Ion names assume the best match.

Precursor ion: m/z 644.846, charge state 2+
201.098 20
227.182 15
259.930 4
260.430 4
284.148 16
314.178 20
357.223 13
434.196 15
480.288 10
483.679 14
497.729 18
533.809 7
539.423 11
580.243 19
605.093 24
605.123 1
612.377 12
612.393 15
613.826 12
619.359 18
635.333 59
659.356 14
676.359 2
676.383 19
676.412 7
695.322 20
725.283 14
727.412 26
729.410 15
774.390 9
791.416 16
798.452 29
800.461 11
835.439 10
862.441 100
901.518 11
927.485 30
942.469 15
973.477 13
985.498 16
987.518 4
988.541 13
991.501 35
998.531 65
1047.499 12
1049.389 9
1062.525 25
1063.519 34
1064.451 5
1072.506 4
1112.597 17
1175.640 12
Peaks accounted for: 619.359: y5, 676.383: y6 +G, 791.416: y7 +D, 862.441: y8 +A, 991.501: y9 +E, 1062.525: y10 +A, 659.356: y6-NH3, 727.412: y7-CH4SO, 774.390: y7-NH3, 798.452: y8-CH4SO, 973.477: y9-H2O, 998.531: y10-CH4SO, 480.288: b5-H2O
Sequences that fit:
  ILAEADGIM(ox)IAR (90%)
Elemental formula: C55H97N15O18S | Calculated mass: 1287.6857 Da | Share of listed intensity explained: 40% | Bonds covered: 6 of 11 | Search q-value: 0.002 | Protein: Pyruvate kinase (PBK173_000291300, A0A0Y9XVA3) | Location: 268-279

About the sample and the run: The sample material stems from Plasmodium berghei. The sample: material: parasites from infected mouse whole blood; time: 12 h post infection (trophozoite stage); extract: anti-GFP chromatin immunoprecipitation (RIME). Cleaved with trypsin.